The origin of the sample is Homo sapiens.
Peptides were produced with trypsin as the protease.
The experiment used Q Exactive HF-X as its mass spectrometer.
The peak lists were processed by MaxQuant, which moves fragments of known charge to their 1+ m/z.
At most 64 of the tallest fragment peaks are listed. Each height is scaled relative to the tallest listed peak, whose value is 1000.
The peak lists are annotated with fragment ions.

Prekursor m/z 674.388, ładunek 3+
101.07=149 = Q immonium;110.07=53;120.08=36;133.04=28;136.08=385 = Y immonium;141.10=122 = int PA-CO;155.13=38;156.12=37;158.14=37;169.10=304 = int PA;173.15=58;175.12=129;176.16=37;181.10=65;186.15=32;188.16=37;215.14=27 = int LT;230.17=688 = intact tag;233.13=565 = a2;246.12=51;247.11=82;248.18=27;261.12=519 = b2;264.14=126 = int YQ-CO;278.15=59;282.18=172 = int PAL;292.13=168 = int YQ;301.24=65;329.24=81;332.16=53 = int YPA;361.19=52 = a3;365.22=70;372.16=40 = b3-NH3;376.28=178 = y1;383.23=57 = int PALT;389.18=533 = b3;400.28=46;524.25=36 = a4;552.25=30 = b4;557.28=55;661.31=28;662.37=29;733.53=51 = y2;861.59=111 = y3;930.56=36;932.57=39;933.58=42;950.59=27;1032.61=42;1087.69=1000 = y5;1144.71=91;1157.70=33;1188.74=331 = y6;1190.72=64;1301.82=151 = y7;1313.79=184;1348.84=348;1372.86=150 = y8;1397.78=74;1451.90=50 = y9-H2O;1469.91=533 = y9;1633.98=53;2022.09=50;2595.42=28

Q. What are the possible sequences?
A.
* PYQYPALTPEQK(tmt)K(tmt) (confident, 99%)

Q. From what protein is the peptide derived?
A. Fructose-bisphosphate aldolase A (ALDOA, P04075), residues 2 to 14.